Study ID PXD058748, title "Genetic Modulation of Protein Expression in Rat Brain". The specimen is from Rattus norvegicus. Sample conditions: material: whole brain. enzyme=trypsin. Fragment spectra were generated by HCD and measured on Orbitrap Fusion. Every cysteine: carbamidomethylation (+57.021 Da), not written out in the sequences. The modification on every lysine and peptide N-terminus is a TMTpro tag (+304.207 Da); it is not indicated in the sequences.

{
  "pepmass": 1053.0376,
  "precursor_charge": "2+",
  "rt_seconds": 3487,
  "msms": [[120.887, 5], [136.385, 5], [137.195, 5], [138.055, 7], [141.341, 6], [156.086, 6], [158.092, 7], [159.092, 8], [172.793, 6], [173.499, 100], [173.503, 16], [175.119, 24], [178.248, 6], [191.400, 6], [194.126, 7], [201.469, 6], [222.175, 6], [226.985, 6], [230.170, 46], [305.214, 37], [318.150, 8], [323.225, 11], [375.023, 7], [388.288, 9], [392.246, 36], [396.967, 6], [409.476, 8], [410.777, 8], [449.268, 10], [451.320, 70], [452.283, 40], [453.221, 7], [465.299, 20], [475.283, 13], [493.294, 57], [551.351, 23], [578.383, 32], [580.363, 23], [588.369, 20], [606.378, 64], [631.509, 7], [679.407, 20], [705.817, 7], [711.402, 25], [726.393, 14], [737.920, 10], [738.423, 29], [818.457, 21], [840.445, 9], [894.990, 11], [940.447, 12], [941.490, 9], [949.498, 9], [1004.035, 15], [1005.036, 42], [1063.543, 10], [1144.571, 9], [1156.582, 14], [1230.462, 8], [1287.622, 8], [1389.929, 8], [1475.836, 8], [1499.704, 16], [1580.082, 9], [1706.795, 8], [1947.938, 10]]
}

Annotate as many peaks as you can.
[(451.320, "y1"), (580.363, "y2"), (711.402, "y3"), (840.445, "y4"), (941.490, "y5"), (1156.582, "y7"), (1287.622, "y8"), (1499.704, "y10"), (392.246, "b1"), (493.294, "b2"), (606.378, "b3"), (818.457, "b5"), (949.498, "b6"), (1063.543, "b7"), (475.283, "b2-H2O"), (588.369, "b3-H2O"), (465.299, "a2"), (578.383, "a3"), (305.214, "intact tag")]

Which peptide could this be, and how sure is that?
STLPDMNTTEMEK
Est. probability: 0.99

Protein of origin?
TBC1 domain family member 4 (Tbc1d4, D3ZGN0), residues 1156 to 1168.